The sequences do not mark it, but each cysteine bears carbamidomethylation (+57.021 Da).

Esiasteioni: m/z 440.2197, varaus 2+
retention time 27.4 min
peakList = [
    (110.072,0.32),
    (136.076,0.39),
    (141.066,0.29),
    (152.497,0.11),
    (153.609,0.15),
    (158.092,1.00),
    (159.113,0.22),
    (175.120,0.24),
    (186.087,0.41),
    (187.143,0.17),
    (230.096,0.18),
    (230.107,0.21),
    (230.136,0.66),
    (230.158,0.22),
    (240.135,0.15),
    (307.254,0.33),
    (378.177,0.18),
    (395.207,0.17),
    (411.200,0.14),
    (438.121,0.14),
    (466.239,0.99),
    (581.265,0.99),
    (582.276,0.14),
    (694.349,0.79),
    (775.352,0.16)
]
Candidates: {"NAIDAGYR": 0.99}
PTMs: none | Elemental formula: C37H58N12O13 | Calculated mass: 878.4246 Da | Precursor error: +0.2 ppm | Intensity explained: 59% | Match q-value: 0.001 | Organism: Ixodes ricinus | Residues whose order the peaks leave open: N1-A2, G6-Y7
Fragment assignments: 136.08 (imm Y), 158.09 (a2), 175.12 (y1), 186.09 (b2), 378.18 (y3-NH3), 395.21 (y3), 466.24 (y4), 581.27 (y5), 694.35 (y6)

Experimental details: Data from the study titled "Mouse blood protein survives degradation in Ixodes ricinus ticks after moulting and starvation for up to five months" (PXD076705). Origin (species): Ixodes ricinus. The digest was prepared with trypsin. Spectra from Q Exactive HF, fragmentation method HCD.